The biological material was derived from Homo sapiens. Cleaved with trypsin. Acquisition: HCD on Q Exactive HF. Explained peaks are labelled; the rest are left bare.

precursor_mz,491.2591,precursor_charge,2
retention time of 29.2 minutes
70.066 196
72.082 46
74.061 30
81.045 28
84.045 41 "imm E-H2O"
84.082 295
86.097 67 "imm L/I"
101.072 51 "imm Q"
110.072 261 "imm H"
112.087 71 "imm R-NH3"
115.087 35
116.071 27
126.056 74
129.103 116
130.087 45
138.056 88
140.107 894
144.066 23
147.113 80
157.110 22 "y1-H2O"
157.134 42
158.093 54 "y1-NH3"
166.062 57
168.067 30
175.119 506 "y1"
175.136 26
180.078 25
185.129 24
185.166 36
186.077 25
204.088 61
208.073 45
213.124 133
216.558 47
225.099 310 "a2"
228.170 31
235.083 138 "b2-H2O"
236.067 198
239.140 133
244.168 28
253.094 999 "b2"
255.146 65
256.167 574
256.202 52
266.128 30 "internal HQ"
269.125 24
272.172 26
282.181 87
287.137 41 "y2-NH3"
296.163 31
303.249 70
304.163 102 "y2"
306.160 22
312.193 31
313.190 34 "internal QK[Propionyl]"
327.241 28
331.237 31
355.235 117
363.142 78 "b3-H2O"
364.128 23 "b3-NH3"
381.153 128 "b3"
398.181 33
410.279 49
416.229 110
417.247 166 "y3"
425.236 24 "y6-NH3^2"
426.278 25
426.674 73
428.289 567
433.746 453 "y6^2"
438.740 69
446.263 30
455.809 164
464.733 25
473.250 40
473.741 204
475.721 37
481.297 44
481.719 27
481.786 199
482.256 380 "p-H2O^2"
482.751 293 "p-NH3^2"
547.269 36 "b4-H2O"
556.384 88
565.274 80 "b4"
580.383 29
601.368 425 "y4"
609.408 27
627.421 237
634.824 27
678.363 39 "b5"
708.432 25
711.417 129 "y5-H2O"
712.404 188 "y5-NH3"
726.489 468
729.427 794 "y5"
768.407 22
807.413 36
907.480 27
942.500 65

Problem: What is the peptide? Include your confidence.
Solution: DHQK[Propionyl]LER (prob. 90%)

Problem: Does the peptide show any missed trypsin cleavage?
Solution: No missed sites.

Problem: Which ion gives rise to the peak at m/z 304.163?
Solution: m/z 304.163 is due to y2, that is, the last 2 residues (ER), charge 1+.

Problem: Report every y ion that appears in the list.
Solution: y1, y2, y3, y4, y5 and y6.

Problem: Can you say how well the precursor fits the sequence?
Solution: That is an error of -0.3 ppm, since the calculated m/z is 491.2592.